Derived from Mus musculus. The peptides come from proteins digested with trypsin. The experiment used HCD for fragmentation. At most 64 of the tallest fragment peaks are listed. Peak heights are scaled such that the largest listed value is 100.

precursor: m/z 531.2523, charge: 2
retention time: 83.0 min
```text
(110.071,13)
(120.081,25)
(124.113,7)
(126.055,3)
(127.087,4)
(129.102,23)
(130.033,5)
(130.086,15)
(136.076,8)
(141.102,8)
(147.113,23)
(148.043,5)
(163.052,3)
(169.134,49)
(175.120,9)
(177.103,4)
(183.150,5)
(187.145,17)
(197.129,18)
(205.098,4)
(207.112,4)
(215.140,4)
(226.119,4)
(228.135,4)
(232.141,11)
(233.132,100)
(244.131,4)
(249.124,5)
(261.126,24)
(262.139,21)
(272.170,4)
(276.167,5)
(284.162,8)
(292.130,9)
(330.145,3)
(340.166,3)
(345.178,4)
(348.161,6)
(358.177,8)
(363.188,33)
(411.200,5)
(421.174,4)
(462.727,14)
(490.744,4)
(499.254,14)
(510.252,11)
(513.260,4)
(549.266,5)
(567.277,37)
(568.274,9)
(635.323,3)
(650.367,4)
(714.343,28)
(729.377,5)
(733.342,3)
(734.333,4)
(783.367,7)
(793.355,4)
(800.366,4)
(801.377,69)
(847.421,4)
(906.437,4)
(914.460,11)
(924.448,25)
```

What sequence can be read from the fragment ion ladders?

Precursor at m/z 531.2523 and 2+, hence neutral mass 1060.490 Da.

y ladder, read from the C-terminal end, beginning with water plus a proton (19.018):
y1 147.113: +128.095 = K
y2 262.139: +115.026 = D
y3 363.188: +101.049 = T
y4 510.252: +147.064 = F
y5 567.277: +57.025 = G
y6 714.343: +147.066 = F
y7 801.377: +87.034 = S
y8 914.460: +113.083 = L/I
Final y -> MH+: 147.04 = M(+15.99)

b series read N-terminus first; origin at a proton (1.007):
b2 261.126: +260.119 = possibly L/I + M(+15.99), or P + Y (order not shown)
b3 348.161: +87.035 = S
b ion 800.366: +452.205 = an unassigned stretch
Between the last b ion and the whole peptide (MH+ - H2O): 243.12 = possibly D + K, or G + W, or R + S (order not shown)

The peptide assignment is M(+15.99)LSFGFTDK, for which the calculated mass is 1060.490 Da. Telling L from I takes more than these masses.

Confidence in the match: secure
Fragment ions:
120.08	imm(F)
129.10	y1-H2O
130.09	y1-NH3
147.11	y1
177.10	int(FG-CO)
197.13	b2-CH4SO
205.10	int(FG)
233.13	a2
244.13	y2-H2O
249.12	int(FT)
261.13	b2
262.14	y2
284.16	b3-CH4SO
292.13	int(SFG)
330.15	b3-H2O
345.18	y3-H2O
348.16	b3
363.19	y3
421.17	int(GFTD)
499.25	precursor-CH4SO++
510.25	y4
549.27	y5-H2O
567.28	y5
635.32	b6-CH4SO
714.34	y6
783.37	y7-H2O
800.37	b7
801.38	y7
914.46	y8